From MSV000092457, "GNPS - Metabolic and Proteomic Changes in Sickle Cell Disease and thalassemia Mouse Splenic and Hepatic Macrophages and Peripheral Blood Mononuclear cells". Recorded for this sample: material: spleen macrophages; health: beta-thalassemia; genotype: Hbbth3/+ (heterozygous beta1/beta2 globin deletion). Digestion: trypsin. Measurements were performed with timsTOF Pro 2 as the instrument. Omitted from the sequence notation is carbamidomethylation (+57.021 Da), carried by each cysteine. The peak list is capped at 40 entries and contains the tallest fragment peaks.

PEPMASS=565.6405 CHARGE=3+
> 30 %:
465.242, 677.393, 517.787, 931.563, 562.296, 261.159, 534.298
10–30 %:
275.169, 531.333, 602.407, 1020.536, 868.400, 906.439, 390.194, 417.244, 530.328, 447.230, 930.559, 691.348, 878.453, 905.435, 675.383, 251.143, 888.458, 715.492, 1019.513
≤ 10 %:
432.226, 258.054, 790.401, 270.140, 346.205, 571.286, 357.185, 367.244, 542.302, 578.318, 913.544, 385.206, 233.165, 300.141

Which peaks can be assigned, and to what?
275.169 = y2 | 346.205 = y3 | 417.244 = y4 | 530.328 = y5 | 677.393 = y6 | 1020.536 = y9 | 465.242 = b4 | 562.296 = b5 | 675.383 = b6 | 790.401 = b7 | 905.435 = b8 | 447.230 = b4-H2O | 534.298 = a5 | 233.165 = internal-IF-CO | 261.159 = internal-IF

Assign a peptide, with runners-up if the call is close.
1. HLVDPIDDIFLAAQK	99%

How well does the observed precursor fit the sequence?
The theoretical value, m/z 565.6419, yields a relative error of -2.5 ppm.

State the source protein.
D-glutamate cyclase, mitochondrial (Dglucy, Q8BH86), residues 456 to 470.

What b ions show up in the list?
b4, b5, b6, b7 and b8.